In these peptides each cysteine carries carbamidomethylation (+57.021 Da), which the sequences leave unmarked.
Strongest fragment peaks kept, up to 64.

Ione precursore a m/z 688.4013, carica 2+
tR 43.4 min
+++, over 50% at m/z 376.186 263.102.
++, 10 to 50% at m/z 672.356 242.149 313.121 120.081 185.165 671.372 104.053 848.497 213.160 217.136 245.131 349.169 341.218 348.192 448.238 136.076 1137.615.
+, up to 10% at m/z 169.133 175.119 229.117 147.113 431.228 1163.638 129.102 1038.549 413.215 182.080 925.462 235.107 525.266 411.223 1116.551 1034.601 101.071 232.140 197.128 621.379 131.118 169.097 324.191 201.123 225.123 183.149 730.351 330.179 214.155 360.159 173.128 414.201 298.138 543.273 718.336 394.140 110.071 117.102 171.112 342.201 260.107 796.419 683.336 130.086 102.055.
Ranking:
1. IVESVGAVGLIYR | 90%
Modifications: none
Formula: C63H106N16O18
Monoisotopic mass: 1374.7871 Da
Error: +0.7 ppm
Backbone bonds with an ion: 5 of 12
Order not shown by the fragments: I1-V2, S4-V5, G6-V8, G9-Y12
Ions assigned: [(102.055, "imm. E"), (136.076, "imm. Y"), (175.119, "y1"), (185.165, "a2"), (213.160, "b2"), (324.191, "b3-H2O"), (342.201, "b3"), (411.223, "b4-H2O"), (621.379, "y5"), (848.497, "y8"), (1034.601, "y10"), (1163.638, "y11")]

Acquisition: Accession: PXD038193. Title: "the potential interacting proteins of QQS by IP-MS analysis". Organism(s): Arabidopsis thaliana. Sample details: material: anthers; time: flower stage 12-15; genotype: QQS overexpression (35S:QQS-Flag); extract: anti-FLAG immunoprecipitation. Proteins were digested with trypsin. Instrument used: LTQ. Fragmentation used: HCD.